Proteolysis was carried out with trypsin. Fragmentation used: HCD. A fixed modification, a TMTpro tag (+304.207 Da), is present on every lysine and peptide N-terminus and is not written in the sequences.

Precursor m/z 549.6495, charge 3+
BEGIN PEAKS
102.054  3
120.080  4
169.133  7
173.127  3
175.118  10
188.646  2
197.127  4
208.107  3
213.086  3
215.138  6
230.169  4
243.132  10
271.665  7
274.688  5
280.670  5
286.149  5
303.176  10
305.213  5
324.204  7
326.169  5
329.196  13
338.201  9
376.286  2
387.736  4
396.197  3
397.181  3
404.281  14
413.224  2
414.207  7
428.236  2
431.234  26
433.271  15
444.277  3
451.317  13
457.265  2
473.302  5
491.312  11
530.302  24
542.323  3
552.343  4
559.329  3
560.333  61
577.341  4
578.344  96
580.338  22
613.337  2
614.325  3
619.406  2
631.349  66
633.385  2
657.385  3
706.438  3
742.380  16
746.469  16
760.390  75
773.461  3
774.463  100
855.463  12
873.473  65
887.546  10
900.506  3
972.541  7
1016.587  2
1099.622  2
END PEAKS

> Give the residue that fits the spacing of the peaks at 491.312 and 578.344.
For a gap of 87.032, the match is serine (S), with residue mass 87.032.

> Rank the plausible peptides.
{"VSSPVLETVQQR": "99%"}

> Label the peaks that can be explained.
102.054	immonium E
169.133	int PV-CO
175.118	y1+
197.127	int PV
215.138	int LE-CO
243.132	int LE
286.149	y2-NH3+
303.176	y2+
305.213	tag ion
376.286	a1+
404.281	b1+
413.224	y3-H2O+
414.207	y3-NH3+
428.236	y7-H2O++
431.234	y3+
473.302	b2-H2O+
491.312	b2+
530.302	y4+
560.333	b3-H2O+
578.344	b3+
613.337	y5-H2O+
614.325	y5-NH3+
631.349	y5+
657.385	b4-H2O+
742.380	y6-H2O+
746.469	a5+
760.390	y6+
774.463	b5+
855.463	y7-H2O+
873.473	y7+
887.546	b6+
972.541	y8+
1016.587	b7+
1099.622	b8-H2O+

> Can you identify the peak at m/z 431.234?
The peak at m/z 431.234 is the ion y3+, which here means the last 3 residues (QQR), charge 1+.

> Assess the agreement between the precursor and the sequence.
The deviation from the calculated m/z of 549.6514 is -3.5 ppm.

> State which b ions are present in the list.
b1, b2, b3, b5, b6 and b7.